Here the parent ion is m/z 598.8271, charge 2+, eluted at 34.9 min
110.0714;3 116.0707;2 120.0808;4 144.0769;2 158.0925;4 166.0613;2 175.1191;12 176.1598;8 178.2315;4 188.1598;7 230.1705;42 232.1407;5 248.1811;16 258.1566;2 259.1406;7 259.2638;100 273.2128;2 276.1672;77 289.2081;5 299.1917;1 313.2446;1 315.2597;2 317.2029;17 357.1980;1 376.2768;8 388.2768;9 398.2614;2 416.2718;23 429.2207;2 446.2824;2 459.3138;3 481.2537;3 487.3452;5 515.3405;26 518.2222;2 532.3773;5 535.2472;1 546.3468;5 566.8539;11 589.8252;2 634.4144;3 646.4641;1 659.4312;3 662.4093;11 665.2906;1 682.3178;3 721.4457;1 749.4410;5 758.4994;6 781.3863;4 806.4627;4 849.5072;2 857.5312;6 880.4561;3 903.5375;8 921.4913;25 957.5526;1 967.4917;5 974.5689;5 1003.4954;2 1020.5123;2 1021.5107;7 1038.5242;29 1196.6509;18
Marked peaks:
175.1191  y1
276.1672  y2
535.2472  y5
682.3178  y6
781.3863  y7
880.4561  y8
317.2029  b1
416.2718  b2
515.3405  b3
662.4093  b4
749.4410  b5
806.4627  b6
921.4913  b7
158.0925  y1-NH3
258.1566  y2-H2O
259.1406  y2-NH3
518.2222  y5-NH3
665.2906  y6-NH3
398.2614  b2-H2O
289.2081  a1
388.2768  a2
487.3452  a3
634.4144  a4
721.4457  a5
589.8252  prec-H2O^2+
1196.6509  prec
120.0808  immonium F
230.1705  whole tag
Proposed peptide: [+229.1629]-SVVFSGDTR
Probability correct: 99%
Close rivals: none
Mods: a TMT 6/10/11-plex tag on the N-terminus
Formula: C49[13C]4H86N13[15N]O17
Error: -0.3 ppm
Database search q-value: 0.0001
Protein's organism: Bacillus subtilis
Measured neutral mass: 1195.640 Da
Order taken from the database: none

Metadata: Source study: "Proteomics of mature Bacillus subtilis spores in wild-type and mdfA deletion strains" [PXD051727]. Sample: Bacillus subtilis PY79. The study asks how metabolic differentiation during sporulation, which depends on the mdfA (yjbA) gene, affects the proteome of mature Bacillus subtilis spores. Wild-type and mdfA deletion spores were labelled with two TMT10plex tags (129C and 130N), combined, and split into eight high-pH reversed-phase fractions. Experimental condition: strain: PY79; material: mature spores; extract: high pH reversed-phase peptide fraction; fraction: 4. The protease here was trypsin. MS/MS acquired on Orbitrap Fusion.